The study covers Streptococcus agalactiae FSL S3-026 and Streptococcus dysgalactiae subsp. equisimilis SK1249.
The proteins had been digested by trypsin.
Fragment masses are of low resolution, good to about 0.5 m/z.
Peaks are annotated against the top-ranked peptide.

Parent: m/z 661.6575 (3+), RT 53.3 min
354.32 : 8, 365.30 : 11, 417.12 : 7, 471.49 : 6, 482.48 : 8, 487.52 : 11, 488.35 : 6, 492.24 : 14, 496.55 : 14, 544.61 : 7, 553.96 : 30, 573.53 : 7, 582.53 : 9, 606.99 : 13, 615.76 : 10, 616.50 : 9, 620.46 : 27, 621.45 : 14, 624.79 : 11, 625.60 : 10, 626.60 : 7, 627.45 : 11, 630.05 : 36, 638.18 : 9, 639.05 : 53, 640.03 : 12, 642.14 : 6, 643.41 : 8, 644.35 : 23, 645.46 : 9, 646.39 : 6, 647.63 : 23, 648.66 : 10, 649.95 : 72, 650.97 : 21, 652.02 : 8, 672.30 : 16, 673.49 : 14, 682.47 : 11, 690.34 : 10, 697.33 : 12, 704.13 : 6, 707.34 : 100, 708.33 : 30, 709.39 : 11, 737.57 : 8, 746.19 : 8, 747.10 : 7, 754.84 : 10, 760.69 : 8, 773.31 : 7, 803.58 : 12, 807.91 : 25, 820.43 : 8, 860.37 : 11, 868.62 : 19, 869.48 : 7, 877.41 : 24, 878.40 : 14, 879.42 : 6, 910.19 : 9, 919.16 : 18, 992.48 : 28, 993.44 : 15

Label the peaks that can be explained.
  492.24 y4
  707.34 y6
  354.32 y6++
  820.43 y7
  877.41 y8
  992.48 y9
  704.13 y13++
  690.34 b6
  553.96 b10++
  582.53 b11++
  639.05 b12++
  682.47 b13++
  868.62 b16++
  672.30 b6-H2O
  773.31 b7-H2O
  630.05 b12-H2O++
  737.57 b14-H2O++
  496.55 b9++ or y9++
  860.37 y8-NH3 or b8-H2O
  708.33 y6 isotope
  993.44 y9 isotope

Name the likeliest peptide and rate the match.
EKDGFITSIDGISQDETK
Confidence in the match: 0.99
Alternatives: n/a

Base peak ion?
m/z 707.34 is due to y6, that is, the last 6 residues (SQDETK), charge 1+.

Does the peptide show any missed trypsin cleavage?
Cleavage did not occur after K2; the total is 1.

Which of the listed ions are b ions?
b6, b10, b11, b12, b13 and b16.